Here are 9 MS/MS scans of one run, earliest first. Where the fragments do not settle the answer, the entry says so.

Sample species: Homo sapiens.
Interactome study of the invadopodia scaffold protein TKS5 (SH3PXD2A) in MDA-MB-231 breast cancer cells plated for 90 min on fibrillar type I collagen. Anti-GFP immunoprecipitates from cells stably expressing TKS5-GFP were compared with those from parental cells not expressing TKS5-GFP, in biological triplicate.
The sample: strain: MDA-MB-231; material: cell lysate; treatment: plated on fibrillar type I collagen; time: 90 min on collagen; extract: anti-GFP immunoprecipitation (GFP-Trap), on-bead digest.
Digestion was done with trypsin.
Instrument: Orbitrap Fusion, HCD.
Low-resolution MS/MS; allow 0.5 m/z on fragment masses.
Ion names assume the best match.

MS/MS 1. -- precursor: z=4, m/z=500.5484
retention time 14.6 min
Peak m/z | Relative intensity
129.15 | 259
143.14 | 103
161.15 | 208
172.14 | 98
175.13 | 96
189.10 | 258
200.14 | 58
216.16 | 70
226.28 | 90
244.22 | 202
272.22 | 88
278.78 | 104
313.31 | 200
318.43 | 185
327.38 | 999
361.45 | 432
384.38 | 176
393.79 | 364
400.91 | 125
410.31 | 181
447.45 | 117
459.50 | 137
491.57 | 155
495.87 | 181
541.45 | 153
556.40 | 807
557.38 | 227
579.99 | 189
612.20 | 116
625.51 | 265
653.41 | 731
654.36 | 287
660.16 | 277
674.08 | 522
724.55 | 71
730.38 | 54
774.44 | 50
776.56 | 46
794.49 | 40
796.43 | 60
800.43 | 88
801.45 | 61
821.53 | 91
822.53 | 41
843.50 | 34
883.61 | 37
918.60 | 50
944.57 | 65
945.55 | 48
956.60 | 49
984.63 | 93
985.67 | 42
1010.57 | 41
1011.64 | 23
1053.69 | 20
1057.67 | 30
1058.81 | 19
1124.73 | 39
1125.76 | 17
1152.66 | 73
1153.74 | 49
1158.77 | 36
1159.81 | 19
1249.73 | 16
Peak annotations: 244.22 -> y2 +PK, 556.40 -> y5 +PSK, 278.78 -> y5^2, 653.41 -> y6 +P, 327.38 -> y6^2, 724.55 -> y7 +A, 821.53 -> y8 +P, 918.60 -> y9 +P, 447.45 -> y13^3, 189.10 -> b2 +TS, 984.63 -> b9, 541.45 -> b10^2 +P, 361.45 -> b10^3, 393.79 -> b11^3 +P, 674.08 -> b13^2 +PA, 129.15 -> y1-18, 226.28 -> y2-18, 272.22 -> b3-18, 161.15 -> a2, 459.50 -> y4 or y9^2, 557.38 -> y5 iso1, 654.36 -> y6 iso1, 822.53 -> y8 iso1, 985.67 -> b9 iso1
Hits:
1. TSTLTRPKVPPPAPPSKPK, probability 0.99
PTMs: none; Elemental formula: C91H155N25O25; Explained intensity: 65%; Stretches of unproven order: T1-S2, T3-R6, P7-V9, P15-K17, P18-K19

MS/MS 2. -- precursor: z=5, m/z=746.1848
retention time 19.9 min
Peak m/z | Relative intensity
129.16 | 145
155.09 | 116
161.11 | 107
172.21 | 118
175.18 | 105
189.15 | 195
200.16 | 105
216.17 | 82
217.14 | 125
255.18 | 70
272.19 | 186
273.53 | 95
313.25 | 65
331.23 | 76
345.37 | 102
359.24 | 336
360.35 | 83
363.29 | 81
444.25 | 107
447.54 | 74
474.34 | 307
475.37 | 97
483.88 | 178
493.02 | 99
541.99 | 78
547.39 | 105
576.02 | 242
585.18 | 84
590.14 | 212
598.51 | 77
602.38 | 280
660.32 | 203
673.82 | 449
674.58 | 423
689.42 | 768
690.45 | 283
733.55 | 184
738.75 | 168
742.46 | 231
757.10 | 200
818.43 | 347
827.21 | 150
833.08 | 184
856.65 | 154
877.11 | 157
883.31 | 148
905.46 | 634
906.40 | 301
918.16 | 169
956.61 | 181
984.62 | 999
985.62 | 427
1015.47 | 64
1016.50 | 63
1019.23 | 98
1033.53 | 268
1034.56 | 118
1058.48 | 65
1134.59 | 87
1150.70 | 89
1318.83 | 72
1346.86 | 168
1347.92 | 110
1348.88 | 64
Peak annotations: 175.18 -> y1 +R, 272.19 -> y2 +P, 359.24 -> y3 +S, 474.34 -> y4 +D, 602.38 -> y5 +Q, 689.42 -> y6 +S, 345.37 -> y6^2, 818.43 -> y7 +E, 905.46 -> y8 +S, 1033.53 -> y10 +GA, 1134.59 -> y11 +T, 189.15 -> b2 +TS, 660.32 -> b6, 984.62 -> b9 +PKV, 493.02 -> b9^2, 590.14 -> b11^2 +PP, 1346.86 -> b13 +PA, 673.82 -> b13^2, 833.08 -> b24^3, 255.18 -> y2-17, 1015.47 -> y10-18, 161.11 -> a2, 956.61 -> a9, 1318.83 -> a13, 918.16 -> b18-18^2 or b27^3, 360.35 -> y3 iso1, 475.37 -> y4 iso1, 690.45 -> y6 iso1, 906.40 -> y8 iso1, 985.62 -> b9 iso1, 1034.56 -> y10 iso1
Hits:
1. TSTLTRPKVPPPAPPSKPKEAEEGPTGASESQDSPR, probability 0.98
PTMs: none; Elemental formula: C159H260N46O57; Explained intensity: 65%; Stretches of unproven order: T1-S2, T3-R6, P7-V9, P12-A13, P14-G24, G27-A28

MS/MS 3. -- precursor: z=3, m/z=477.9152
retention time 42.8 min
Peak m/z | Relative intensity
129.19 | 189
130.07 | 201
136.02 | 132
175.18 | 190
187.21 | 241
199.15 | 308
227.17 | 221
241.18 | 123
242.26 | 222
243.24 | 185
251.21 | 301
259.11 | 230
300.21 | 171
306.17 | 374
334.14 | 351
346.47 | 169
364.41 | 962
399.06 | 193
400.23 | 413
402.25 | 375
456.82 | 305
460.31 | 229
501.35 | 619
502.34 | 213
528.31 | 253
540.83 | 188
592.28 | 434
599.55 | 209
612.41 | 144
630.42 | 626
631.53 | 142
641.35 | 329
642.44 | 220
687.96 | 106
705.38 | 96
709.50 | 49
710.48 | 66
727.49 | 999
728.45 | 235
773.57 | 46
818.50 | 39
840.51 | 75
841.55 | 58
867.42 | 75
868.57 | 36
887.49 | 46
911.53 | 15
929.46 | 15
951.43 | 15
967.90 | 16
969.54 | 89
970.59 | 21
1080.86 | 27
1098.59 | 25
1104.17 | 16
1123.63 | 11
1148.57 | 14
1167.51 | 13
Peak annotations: 402.25 -> y3 +VRK, 501.35 -> y4 +V, 251.21 -> y4^2, 630.42 -> y5 +E, 727.49 -> y6 +P, 364.41 -> y6^2, 840.51 -> y7 +L, 969.54 -> y8 +E, 1098.59 -> y9 +E, 334.14 -> b2 +M[Oxidation]W, 592.28 -> b4 +EE, 705.38 -> b5 +L, 129.19 -> y1-18, 130.07 -> y1-17, 612.41 -> y5-18, 709.50 -> y6-18, 710.48 -> y6-17, 540.83 -> y9-18^2, 306.17 -> a2, 502.34 -> y4 iso1, 631.53 -> y5 iso1, 728.45 -> y6 iso1, 970.59 -> y8 iso1
Hits:
1. M[Oxidation]WEELPEVVRK, probability 0.98
PTMs: oxidation on M1; Elemental formula: C64H102N16O19S; Explained intensity: 58%; Stretches of unproven order: M1-W2, V9-K11

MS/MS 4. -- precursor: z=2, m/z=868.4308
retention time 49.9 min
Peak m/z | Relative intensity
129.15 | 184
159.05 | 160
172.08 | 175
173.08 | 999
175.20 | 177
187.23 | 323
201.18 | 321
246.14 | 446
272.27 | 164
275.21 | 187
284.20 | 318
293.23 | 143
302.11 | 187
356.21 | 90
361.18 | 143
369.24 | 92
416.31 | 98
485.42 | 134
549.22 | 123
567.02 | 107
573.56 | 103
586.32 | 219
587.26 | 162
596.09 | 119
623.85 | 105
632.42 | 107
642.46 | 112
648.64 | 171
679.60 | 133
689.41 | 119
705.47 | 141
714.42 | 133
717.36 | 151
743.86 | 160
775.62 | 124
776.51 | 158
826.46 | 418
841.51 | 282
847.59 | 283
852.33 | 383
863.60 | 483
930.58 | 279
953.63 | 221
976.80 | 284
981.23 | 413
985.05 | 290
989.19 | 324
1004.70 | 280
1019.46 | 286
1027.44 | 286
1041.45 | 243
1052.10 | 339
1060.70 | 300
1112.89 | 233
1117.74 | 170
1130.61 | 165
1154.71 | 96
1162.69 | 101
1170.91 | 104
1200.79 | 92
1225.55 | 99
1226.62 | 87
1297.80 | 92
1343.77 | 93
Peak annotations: nothing assigned
Hits: no confident match

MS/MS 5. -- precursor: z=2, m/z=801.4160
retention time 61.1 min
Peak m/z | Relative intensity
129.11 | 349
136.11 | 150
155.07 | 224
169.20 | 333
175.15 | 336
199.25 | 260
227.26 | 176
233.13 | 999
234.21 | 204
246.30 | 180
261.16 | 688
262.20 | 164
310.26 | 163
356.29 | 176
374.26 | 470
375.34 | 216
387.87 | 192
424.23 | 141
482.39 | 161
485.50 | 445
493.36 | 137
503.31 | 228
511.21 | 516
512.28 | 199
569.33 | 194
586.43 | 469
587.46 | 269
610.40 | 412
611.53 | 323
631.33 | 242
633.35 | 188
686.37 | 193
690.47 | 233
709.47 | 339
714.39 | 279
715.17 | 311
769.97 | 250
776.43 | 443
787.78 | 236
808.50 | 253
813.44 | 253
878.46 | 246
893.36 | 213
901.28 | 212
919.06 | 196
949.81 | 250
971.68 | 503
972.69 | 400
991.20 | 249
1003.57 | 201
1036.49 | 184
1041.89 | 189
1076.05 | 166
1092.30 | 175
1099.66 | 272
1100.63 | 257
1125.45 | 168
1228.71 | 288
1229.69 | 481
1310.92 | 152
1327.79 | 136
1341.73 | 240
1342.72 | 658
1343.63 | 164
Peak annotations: 310.26 -> y2 +YK, 424.23 -> y3 +N, 511.21 -> y4 +S, 610.40 -> y5 +V, 709.47 -> y6 +V, 808.50 -> y7 +V, 971.68 -> y8 +Y, 1099.66 -> y9 +Q, 1228.71 -> y10 +E, 1341.73 -> y11 +L, 261.16 -> b2 +M[Oxidation]I, 374.26 -> b3 +L, 503.31 -> b4 +E, 631.33 -> b5 +Q, 129.11 -> y1-18, 493.36 -> y4-18, 356.29 -> b3-18, 776.43 -> b6-18, 233.13 -> a2, 136.11 -> immonium Y, 512.28 -> y4 iso1
Hits:
1. M[Oxidation]ILEQYVVVSNYK, probability 0.99
PTMs: oxidation on M1; Elemental formula: C73H116N16O22S; Explained intensity: 40%; Stretches of unproven order: M1-I2, Y12-K13

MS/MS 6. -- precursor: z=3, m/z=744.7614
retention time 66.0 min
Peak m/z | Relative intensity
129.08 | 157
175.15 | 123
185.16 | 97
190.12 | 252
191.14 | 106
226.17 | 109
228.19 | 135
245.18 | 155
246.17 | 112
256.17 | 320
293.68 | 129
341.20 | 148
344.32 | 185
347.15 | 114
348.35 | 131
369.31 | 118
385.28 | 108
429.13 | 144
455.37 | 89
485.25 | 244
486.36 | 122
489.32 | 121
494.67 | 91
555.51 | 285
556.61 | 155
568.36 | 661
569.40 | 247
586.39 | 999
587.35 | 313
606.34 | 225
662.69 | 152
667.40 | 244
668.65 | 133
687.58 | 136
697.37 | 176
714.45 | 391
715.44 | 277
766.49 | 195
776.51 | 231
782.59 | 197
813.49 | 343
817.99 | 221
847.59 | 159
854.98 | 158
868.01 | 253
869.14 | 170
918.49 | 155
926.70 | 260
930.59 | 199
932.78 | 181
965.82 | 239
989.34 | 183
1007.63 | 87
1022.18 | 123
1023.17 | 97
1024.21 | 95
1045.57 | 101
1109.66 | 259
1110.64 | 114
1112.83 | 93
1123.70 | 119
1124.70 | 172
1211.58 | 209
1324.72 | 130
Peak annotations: 568.36 -> y6, 667.40 -> y7 +V, 766.49 -> y8 +V, 1109.66 -> y11 +PM[Oxidation]V, 555.51 -> y11^2, 868.01 -> y17^2, 932.78 -> y18^2 +E, 989.34 -> y19^2 +L, 1045.57 -> y20^2 +I, 256.17 -> b3 +AAI, 369.31 -> b4 +L, 1123.70 -> b11, 847.59 -> y9-18, 228.19 -> a3, 569.40 -> y6 iso1, 1110.64 -> y11 iso1
Hits:
1. AAILETAPKEVPM[Oxidation]VVVPPVGAK, probability 0.90
PTMs: oxidation on M13; Elemental formula: C102H174N24O29S; Explained intensity: 29%; Stretches of unproven order: T6-V11, P12-V14, P17-K22

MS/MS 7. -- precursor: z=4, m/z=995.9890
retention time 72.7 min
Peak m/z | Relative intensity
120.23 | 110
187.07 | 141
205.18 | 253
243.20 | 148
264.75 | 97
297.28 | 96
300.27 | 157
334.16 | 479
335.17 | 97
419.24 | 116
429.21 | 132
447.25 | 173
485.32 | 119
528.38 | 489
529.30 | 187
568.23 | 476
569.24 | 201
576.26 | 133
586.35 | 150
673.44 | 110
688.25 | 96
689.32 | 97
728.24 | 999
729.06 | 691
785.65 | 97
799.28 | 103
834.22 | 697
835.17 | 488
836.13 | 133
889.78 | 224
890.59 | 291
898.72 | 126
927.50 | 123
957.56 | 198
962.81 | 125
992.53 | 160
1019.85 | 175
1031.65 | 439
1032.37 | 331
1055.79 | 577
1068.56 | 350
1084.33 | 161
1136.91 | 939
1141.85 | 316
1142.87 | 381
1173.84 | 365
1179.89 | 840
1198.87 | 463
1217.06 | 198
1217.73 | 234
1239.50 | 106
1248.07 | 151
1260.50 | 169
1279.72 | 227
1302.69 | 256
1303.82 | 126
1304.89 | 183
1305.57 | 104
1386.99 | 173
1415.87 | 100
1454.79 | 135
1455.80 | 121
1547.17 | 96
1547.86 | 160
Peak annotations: 528.38 -> y5, 264.75 -> y5^2, 1454.79 -> y14, 785.65 -> y15^2 +D, 834.22 -> y16^2 +P, 962.81 -> y18^2 +EQ, 1019.85 -> y19^2 +N, 1084.33 -> y20^2 +E, 1141.85 -> y21^2 +D, 799.28 -> y22^3 +L, 1248.07 -> y23^2 +V, 1031.65 -> y28^3, 205.18 -> b2 +FG, 334.16 -> b3 +E, 447.25 -> b4 +L, 576.26 -> b5 +E, 890.59 -> b8 +GWA, 187.07 -> b2-18, 429.21 -> b4-18, 419.24 -> a4, 529.30 -> y5 iso1, 1455.80 -> y14 iso1
Hits:
1. FGELEGWAPSHYLVLDENEQPDPSGKELDTVPAKGR, probability 0.90
PTMs: none; Elemental formula: C177H266N46O59; Explained intensity: 31%; Stretches of unproven order: F1-G2, G6-A8, P9-L13, E19-Q20, P23-V31, P32-R36

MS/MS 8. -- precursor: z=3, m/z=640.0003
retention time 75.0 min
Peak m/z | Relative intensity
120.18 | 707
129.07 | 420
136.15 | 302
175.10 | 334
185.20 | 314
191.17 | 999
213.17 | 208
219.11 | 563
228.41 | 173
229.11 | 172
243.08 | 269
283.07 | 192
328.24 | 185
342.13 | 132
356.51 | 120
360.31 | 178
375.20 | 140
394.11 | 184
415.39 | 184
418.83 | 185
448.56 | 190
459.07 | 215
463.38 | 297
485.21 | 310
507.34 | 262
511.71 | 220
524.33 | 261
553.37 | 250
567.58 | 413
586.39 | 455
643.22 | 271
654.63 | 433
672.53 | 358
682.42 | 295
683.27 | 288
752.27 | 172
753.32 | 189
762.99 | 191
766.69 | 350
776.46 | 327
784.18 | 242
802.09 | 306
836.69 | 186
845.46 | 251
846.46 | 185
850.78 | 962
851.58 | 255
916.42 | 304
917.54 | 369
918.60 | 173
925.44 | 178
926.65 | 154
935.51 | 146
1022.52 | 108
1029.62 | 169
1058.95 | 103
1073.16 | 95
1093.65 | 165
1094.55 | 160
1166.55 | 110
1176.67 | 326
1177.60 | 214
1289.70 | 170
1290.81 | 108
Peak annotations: 553.37 -> y4, 682.42 -> y5 +E, 845.46 -> y6 +Y, 916.42 -> y7 +A, 459.07 -> y7^2, 1029.62 -> y8 +L, 1176.67 -> y9 +F, 1289.70 -> y10 +L, 766.69 -> y13^2 +NGA, 802.09 -> y14^2 +A, 850.78 -> y15^2 +P, 567.58 -> y15^3, 219.11 -> b2 +AF, 129.07 -> y1-18, 191.17 -> a2, 120.18 -> immonium F, 136.15 -> immonium Y, 1177.60 -> y9 iso1, 1290.81 -> y10 iso1
Hits:
1. AFPANGALFLAYEYSRK, probability 0.99
PTMs: none; Elemental formula: C91H132N22O24; Explained intensity: 43%; Stretches of unproven order: A1-F2, N5-A7, Y14-K17

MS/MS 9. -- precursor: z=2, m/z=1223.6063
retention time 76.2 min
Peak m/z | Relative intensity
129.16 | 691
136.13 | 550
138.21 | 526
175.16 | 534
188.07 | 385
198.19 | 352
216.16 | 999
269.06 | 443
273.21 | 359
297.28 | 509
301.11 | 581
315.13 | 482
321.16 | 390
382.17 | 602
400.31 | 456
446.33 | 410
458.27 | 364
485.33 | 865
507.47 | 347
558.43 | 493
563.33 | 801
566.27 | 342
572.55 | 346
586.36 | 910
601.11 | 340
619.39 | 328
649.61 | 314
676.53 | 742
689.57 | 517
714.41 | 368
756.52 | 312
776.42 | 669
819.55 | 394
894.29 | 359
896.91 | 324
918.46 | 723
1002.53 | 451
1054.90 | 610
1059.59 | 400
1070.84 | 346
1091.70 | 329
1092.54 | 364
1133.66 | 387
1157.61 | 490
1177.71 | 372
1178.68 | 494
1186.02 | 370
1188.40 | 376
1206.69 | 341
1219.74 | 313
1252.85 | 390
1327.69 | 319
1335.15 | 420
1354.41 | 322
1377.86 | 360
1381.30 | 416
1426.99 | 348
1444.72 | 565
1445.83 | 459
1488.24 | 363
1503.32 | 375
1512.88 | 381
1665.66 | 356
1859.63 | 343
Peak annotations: 175.16 -> y1 +R, 1157.61 -> y10, 1444.72 -> y12 +TW, 301.11 -> b2 +HY, 400.31 -> b3 +V, 563.33 -> b4 +Y, 676.53 -> b5 +I, 1002.53 -> b8 +INV, 273.21 -> a2, 136.13 -> immonium Y, 1445.83 -> y12 iso1
Hits:
1. HYVYIINVTWSDSTSQTIYR, probability 0.90
PTMs: none; Elemental formula: C112H164N28O34; Explained intensity: 21%; Stretches of unproven order: H1-Y2, I6-V8, T9-W10, S11-Y19